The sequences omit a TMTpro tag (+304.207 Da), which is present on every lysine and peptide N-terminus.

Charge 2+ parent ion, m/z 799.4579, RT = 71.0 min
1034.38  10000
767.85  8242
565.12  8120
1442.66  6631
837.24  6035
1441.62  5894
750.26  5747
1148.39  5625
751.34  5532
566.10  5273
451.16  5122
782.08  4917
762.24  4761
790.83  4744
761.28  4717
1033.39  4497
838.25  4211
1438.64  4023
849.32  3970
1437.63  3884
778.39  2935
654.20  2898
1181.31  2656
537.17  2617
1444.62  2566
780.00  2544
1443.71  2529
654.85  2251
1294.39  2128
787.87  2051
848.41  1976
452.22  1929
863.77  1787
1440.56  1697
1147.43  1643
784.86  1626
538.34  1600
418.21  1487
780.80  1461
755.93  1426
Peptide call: PYPVSPSDK
Confidence in the match: 98%
Theoretical neutral mass: 1596.9009 Da
Precursor error: +0.2 ppm
Matched intensity: 33%
Bond coverage: 4 of 8
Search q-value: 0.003
Residues the ladder does not order: P1-Y2, P3-V4, P6-D8
Explained peaks: 451.16 = y1, 452.22 = y1 13C, 537.17 = a2, 565.12 = b2, 750.26 = y4, 761.28 = b4, 790.83 = precursor-H2O++, 837.24 = y5, 838.25 = y5 13C, 848.41 = b5, 1033.39 = y7, 1147.43 = b8

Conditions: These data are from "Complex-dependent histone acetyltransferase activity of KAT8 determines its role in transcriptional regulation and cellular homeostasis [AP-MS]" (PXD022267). Sample organism: Homo sapiens. The sample: strain: THP-1; material: cells, anti-FLAG immunoprecipitate; treatment: anti-FLAG pull-down; mixed bait: parental, FLAG-KANSL2, FLAG-KANSL3, FLAG-KAT8. Proteolysis was carried out with trypsin. The instrument was Orbitrap Fusion Lumos, and the fragmentation method was CID. Fragment m/z values are accurate only to about 0.5.